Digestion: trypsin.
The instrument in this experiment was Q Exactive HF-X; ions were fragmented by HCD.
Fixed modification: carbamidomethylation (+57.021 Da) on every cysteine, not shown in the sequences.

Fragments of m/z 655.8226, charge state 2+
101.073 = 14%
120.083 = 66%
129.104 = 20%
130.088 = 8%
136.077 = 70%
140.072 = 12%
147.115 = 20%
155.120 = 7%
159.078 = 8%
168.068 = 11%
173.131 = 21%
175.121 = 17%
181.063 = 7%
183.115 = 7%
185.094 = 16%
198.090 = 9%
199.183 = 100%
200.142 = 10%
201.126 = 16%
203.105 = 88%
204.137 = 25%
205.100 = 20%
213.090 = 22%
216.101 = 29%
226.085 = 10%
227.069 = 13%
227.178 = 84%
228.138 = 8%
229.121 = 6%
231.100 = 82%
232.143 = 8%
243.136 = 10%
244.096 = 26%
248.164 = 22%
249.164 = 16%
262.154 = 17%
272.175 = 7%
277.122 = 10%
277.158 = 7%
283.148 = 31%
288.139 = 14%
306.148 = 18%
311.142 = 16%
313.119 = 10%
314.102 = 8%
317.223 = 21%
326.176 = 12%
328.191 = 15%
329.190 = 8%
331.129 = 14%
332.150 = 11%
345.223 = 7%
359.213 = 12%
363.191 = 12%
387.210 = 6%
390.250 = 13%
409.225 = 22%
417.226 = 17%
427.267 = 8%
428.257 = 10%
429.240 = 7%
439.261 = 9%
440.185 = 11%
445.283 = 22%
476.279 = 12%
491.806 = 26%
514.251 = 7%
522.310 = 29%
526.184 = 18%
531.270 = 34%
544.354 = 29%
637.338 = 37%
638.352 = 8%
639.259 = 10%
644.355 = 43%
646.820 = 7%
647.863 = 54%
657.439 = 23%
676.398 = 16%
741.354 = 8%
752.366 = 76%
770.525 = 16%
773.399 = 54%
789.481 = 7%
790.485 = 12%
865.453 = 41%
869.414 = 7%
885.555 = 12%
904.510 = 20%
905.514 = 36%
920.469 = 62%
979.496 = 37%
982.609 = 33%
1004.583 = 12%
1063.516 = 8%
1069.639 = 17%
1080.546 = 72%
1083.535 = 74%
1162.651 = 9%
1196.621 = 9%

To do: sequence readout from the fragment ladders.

The precursor at m/z 655.8226 with charge 2+ has a neutral mass of 1309.631 Da.

y ladder (C-terminus first), start = water + proton (19.018):
y1 175.121: +156.103 = R
y2 262.154: +87.033 = S
y3 409.225: +147.071 = F
y4 522.310: +113.085 = L/I
y5 637.338: +115.028 = D
y6 752.366: +115.028 = D
y7 865.453: +113.087 = L/I
y8 979.496: +114.043 = N
y9 1080.546: +101.050 = T
Delta (MH+ - last y): 230.09 = a gap that may be E + T, or M + V (this step gives no order)

b ladder as read from the N-terminus, with a proton (1.007) as the base:
b2 231.100: +230.093 = a gap that may be E + T, or M + V (this step gives no order)
b3 332.150: +101.050 = T

So far the sequence reads <gap 230.093>TNLDDLFSR, with masses in place of the unread parts. Read L as L or I.

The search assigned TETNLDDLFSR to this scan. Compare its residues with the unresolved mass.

The gap of 230.093 is TE, calculated 230.090.
Calculated mass 1309.615 Da; observed 1309.631 Da.

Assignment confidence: very strong
Peak identities: 120.083 immonium F, 175.121 y1, 203.105 a2, 213.090 b2-H2O, 231.100 b2, 262.154 y2, 332.150 b3, 409.225 y3, 522.310 y4, 637.338 y5, 646.820 parent-H2O²⁺, 752.366 y6, 865.453 y7, 979.496 y8, 1063.516 y9-NH3, 1080.546 y9